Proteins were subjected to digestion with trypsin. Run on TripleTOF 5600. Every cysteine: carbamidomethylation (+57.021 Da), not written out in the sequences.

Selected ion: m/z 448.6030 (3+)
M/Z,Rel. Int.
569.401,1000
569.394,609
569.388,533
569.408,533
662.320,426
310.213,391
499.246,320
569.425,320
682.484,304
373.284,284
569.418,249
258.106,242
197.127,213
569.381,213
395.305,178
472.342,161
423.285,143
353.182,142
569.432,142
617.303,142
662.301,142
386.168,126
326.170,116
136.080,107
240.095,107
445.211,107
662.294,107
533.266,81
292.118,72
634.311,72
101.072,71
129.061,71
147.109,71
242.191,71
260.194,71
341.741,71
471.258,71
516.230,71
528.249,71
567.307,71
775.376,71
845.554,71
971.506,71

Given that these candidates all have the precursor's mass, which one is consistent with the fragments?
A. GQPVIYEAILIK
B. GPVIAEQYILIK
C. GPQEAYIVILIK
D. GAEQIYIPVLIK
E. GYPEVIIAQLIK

(D)
b and y ions matched: 3 for A, 4 for B, 3 for C, 13 for D and 3 for E.

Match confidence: 99%
Fragment matches:
y5 569.401
b6 662.320
int(IPV) 310.213
b5 499.246
y6 682.484
y3 373.284
b3 258.106
int(PV) 197.127
y4 472.342
y7^2 423.285
b4 386.168
b3-18 240.095
a2 101.072
y2 260.194
y6^2 341.741
a5 471.258
y7 845.554
b9 971.506